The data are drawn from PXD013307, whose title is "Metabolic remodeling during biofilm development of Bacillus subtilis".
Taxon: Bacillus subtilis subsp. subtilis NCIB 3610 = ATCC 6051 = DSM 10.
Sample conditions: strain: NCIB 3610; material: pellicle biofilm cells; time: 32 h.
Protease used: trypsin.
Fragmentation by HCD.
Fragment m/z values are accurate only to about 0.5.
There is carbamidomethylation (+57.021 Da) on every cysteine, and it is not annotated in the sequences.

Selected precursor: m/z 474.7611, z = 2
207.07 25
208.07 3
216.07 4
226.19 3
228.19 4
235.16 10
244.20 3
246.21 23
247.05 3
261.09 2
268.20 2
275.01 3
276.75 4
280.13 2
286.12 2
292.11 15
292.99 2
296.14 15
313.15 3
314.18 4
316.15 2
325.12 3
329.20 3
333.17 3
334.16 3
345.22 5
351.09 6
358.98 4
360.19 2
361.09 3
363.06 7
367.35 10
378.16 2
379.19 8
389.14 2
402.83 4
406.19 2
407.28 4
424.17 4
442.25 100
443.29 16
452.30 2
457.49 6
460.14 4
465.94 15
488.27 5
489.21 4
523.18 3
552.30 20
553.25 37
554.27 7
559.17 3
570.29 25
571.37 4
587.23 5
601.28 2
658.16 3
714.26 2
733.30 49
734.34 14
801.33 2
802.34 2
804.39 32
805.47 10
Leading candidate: GSAYQPVVK 99%
Molecular formula: C43H69N11O13 | Precursor error: +0.0 ppm | Bonds covered: 6 of 8 | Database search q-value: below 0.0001 | Source protein: Penicillin-binding protein 3 (pbpC, P42971) | Location: 593-601 | Organism: Bacillus subtilis
Ion assignments: y2 = 246.21; y3 = 345.22; y4 = 442.25; y5 = 570.29; y6 = 733.30; y6^2+ = 367.35; y7 = 804.39; b3 = 216.07; b4 = 379.19; y5-18 = 552.30; y5-17 = 553.25; b4-18 = 361.09; b6-17 = 587.23; p-18^2+ = 465.94; y4 isotope = 443.29; y5-17 isotope = 554.27; y5 isotope = 571.37; y6 isotope = 734.34; y7 isotope = 805.47